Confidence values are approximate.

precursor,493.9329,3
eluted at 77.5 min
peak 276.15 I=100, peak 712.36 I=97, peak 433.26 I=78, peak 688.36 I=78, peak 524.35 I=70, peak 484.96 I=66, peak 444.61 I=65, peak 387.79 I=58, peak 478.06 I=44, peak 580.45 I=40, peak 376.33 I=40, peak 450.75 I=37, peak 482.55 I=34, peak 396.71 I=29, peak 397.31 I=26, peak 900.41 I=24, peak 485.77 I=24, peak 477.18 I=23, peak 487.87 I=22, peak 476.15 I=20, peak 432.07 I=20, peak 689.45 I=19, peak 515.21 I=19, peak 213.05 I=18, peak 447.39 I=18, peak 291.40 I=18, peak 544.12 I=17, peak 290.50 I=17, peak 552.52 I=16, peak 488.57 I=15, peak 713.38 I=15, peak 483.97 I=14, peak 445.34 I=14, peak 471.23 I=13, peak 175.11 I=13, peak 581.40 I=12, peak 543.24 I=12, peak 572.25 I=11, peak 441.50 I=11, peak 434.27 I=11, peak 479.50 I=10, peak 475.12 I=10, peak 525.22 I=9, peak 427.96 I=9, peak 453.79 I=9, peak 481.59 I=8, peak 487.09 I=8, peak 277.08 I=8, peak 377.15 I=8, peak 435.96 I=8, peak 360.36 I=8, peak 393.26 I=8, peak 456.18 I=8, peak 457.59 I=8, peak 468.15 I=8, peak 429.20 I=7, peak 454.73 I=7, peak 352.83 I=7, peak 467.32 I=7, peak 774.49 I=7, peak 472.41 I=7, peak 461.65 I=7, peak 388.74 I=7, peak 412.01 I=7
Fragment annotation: 376.33 y1 | 433.26 y2 | 580.45 y3 | 396.71 y5²⁺ | 453.79 y6²⁺ | 688.36 b5 | 393.26 b6²⁺ | 900.41 b7 | 450.75 b7²⁺ | 524.35 b8²⁺ | 774.49 y5-H2O | 515.21 b8-H2O²⁺ | 377.15 y1+i | 434.27 y2+i | 581.40 y3+i | 689.45 b5+i
Peptide: [+229.1629]-GEASNPDFGK[+229.1629]
Confidence: confident, 99%
Calculated monoisotopic mass: 1478.7771 Da
Error: -0.2 ppm
Share of listed intensity explained: 33%
Bond coverage: 6 of 9
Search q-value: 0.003
Protein match: Solute carrier organic anion transporter family member 4A1 (SLCO4A1, Q96BD0)
Location: 358-367
Organism: Homo sapiens
Observed mass: 1478.777 Da

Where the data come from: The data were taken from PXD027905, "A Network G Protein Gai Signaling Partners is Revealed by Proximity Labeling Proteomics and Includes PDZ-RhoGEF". Sample organism: Homo sapiens. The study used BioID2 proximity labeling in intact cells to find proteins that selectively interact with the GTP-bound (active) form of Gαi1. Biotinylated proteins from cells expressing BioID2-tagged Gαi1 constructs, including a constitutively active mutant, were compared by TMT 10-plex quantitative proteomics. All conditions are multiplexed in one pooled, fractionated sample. Protease for the digest: trypsin. Fragment spectra were generated by CID and measured on Orbitrap Fusion. Fragment m/z values are accurate only to about 0.5.